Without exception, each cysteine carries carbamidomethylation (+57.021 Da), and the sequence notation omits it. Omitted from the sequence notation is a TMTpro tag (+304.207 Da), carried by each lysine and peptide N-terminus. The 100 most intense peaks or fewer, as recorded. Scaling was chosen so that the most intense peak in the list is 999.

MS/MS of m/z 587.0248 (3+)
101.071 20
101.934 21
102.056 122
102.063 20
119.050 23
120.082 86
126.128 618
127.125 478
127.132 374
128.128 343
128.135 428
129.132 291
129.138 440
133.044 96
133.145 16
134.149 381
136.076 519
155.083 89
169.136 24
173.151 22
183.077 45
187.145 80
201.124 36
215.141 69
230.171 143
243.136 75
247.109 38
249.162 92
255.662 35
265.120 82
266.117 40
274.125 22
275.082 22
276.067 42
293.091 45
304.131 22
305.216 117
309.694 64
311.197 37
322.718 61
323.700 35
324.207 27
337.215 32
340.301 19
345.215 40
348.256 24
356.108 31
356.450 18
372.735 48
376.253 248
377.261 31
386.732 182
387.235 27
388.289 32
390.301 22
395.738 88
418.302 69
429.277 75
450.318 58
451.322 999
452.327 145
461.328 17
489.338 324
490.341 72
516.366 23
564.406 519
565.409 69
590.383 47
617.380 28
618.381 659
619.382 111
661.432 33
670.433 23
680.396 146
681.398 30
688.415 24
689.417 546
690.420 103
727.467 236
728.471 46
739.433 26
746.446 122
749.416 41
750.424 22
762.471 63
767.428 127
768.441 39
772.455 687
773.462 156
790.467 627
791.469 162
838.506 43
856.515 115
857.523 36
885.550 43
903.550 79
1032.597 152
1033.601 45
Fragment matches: y1 +K (451.322) | y2 +I (564.406) | y3 +Y (727.467) | y4 +E (856.515) | b1 +A (376.253) | b2 +L (489.338) | b3 +E (618.381) | b4 +A (689.417) | b5 +T (790.467) | b6 +I (903.550) | b7 +E (1032.597) | y4-H2O (838.506) | b5-H2O (772.455) | a1 (348.256) | a3 (590.383) | a5 (762.471) | TI-CO internal (187.145) | TI internal (215.141) | LE internal (243.136) | Imm-E (102.056) | Imm-Y (136.076) | whole tag (305.216) | reporter ion (126.128) | reporter ion (127.125) | reporter ion (127.132) | reporter ion (128.128) | reporter ion (128.135) | reporter ion (129.132) | reporter ion (129.138) | reporter ion (133.145) | reporter ion (134.149) | y1 iso1 (452.327) | b2 iso1 (490.341) | y2 iso1 (565.409) | b3 iso1 (619.382) | b4 iso1 (690.420) | y3 iso1 (728.471) | b5-H2O iso1 (773.462) | b5 iso1 (791.469) | y4 iso1 (857.523) | b7 iso1 (1033.601)
Best candidate: ALEATIEYIK 0.99
Chemical formula: C69[13C]14H137N13[15N]4O23 | Mass error: +5.8 ppm | Intensity explained: 79% | Backbone bonds with an ion: 9 of 9 | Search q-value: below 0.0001 | Protein match: Talin-2 (Tln2, Q71LX4) | Position in protein: 2057-2066 | Species: Mus musculus | Order not shown by the fragments: none

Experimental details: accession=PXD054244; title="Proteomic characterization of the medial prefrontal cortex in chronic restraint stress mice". Taxonomy: Mus musculus. Sample conditions: material: medial prefrontal cortex. Protease: trypsin. Spectra from Orbitrap Fusion Lumos.